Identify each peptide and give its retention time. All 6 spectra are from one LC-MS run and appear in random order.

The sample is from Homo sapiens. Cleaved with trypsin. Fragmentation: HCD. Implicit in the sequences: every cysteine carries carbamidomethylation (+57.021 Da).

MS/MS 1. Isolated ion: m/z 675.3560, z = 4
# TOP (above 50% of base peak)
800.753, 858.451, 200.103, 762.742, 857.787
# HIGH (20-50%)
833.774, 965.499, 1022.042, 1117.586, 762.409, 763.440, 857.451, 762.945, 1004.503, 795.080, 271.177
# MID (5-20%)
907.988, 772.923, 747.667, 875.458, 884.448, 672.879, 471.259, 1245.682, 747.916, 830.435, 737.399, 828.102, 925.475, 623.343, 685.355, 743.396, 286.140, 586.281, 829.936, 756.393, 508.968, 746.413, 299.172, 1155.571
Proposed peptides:
#1 GAAVDGGKLDVGNAEVKLEEENRSLK: 99%
Peak labels: b3 (200.103), a4 (271.177), int(AVD) (286.140), b4 (299.172), y10(2+) (623.343), y11(2+) (672.879), y12(2+) (737.399), y20(3+) (743.396), y6 (746.413), y21(3+) (762.409), y21(3+)+i (762.742), y13(2+) (772.923), y22(3+) (800.753), y14(2+) (829.936), y14(2+)+i (830.435), y23(3+) (833.774), y24(3+) (857.451), y24(3+)+i (857.787), y15(2+) (858.451), y7 (875.458), b10 (884.448), y16(2+) (907.988), y17(2+) (965.499), y8 (1004.503), y18(2+) (1022.042), y9 (1117.586), y10 (1245.682)
Retention time: 51.6 min

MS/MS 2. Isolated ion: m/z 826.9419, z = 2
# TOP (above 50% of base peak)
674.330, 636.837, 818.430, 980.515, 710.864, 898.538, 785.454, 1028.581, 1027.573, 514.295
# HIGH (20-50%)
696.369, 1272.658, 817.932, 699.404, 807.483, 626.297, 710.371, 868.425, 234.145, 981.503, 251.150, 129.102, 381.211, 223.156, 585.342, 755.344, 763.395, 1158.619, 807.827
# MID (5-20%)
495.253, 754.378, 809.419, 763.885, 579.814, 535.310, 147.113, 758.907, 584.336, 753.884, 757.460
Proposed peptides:
#1 HLQRHILEMNFSK: 99%
Peak labels: y1-H2O (129.102), y1 (147.113), a2 (223.156), y2 (234.145), b2 (251.150), y3 (381.211), y4 (495.253), b8(2+) (514.295), b4 (535.310), b9(2+) (579.814), y5 (626.297), b10(2+) (636.837), b11(2+) (710.371), b12(2+) (753.884), y6 (755.344), a6 (757.460), b6 (785.454), p-H2O(2+) (817.932), p-NH3(2+) (818.430), y7 (868.425), b7 (898.538), y8 (981.503), b8 (1027.573), b8+i (1028.581), b9 (1158.619), b10 (1272.658)
Retention time: 36.6 min

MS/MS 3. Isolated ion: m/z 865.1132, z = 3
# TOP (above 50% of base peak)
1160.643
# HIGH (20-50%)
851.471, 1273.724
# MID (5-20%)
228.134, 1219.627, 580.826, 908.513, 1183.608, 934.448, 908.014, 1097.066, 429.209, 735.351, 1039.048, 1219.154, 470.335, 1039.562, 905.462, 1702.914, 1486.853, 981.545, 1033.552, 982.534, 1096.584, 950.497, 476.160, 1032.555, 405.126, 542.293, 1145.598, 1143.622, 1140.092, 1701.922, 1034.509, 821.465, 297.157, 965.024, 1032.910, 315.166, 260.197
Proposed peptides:
#1 [+43.0058]-LASSDDFISQNVIPLEAYRNGLK: 99%
Peak labels: b2 (228.134), y2 (260.197), b3-H2O (297.157), b3 (315.166), int(SSDD) (405.126), int(SQNV) (429.209), y10(2+) (580.826), y7 (821.465), y15(2+) (851.471), y16(2+) (908.014), y16(2+)+i (908.513), y8 (950.497), y17(2+) (981.545), y18(2+) (1039.048), y19(2+) (1096.584), y20(2+) (1140.092), y10-NH3 (1143.622), y10 (1160.643), y21(2+) (1183.608), y11 (1273.724), y13 (1486.853), y15 (1701.922), y15+i (1702.914)
Retention time: 88.1 min

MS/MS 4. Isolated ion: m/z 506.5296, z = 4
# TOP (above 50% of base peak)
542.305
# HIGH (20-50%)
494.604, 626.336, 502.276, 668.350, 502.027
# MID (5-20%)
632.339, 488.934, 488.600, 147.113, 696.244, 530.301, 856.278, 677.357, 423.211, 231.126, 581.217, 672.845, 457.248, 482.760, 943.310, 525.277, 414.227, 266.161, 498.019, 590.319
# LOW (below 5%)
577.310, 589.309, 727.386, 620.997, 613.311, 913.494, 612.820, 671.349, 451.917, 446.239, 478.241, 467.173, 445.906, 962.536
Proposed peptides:
#1 KRAADERHPPADRTFKK: 99%
Peak labels: y1 (147.113), b7(2+) (414.227), int(ERH) (423.211), b8(2+) (482.760), y12(3+) (494.604), p-H2O(4+) (502.027), p-NH3(4+) (502.276), b5-NH3 (525.277), y9(2+) (530.301), b5 (542.305), y10-NH3(2+) (590.319), b16(3+) (626.336), y16(3+) (632.339), b6 (671.349), b12(2+) (672.845), y8 (962.536)
Likely interfering peptide: KHPDVSCDNCCK, charge 3, m/z 507.21; its peaks: b2 (266.161), y3 (467.173), b4 (478.241), b5 (577.310), y4 (581.217), y5 (696.244), y6 (856.278), y7 (943.310)
Retention time: 9.4 min

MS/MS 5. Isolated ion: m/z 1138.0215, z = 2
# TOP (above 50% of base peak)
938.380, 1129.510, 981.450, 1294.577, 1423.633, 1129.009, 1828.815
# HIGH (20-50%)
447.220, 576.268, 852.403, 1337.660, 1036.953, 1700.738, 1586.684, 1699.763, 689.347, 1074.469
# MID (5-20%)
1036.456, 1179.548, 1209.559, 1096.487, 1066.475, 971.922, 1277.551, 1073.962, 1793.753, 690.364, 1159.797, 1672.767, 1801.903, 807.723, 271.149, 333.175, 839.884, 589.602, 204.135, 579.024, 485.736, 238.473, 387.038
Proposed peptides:
#1 NRSAFCSDKLDEYLENEGK: 99%
Peak labels: y2 (204.135), b2 (271.149), y3 (333.175), y4 (447.220), y5 (576.268), y6 (689.347), y7 (852.403), b8 (938.380), b16(2+) (971.922), y8 (981.450), b17(2+) (1036.456), b17(2+)+i (1036.953), b9 (1066.475), y9 (1096.487), p-H2O(2+) (1129.009), p-NH3(2+) (1129.510), b10 (1179.548), y10 (1209.559), b11-NH3 (1277.551), b11 (1294.577), y11 (1337.660), b12 (1423.633), b13 (1586.684), b14 (1699.763), b15 (1828.815)
Retention time: 53.0 min

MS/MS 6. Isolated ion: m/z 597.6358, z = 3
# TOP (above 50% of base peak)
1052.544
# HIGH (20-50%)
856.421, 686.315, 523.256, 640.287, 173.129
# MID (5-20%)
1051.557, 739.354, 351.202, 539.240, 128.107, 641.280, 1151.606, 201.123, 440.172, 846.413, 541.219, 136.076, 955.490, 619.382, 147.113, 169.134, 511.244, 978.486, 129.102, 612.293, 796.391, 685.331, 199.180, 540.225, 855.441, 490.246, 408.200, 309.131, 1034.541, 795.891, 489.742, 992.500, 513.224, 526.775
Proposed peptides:
#1 VTMNGHVPVGLYGN[+0.9840]GFK: 99%
Peak labels: y1-H2O (129.102), imm. Y (136.076), y1 (147.113), a2 (173.129), b2 (201.123), int(NGH) (309.131), y3 (351.202), int(NGHV) (408.200), int(MNGH) (440.172), y5 (523.256), y10(2+) (526.775), a6 (612.293), b6 (640.287), y6 (686.315), b7 (739.354), y15(2+) (795.891), y15(2+)+i (796.391), y16(2+) (846.413), y8 (856.421), y9 (955.490), b10 (992.500), y10 (1052.544), y11 (1151.606)
Retention time: 57.1 min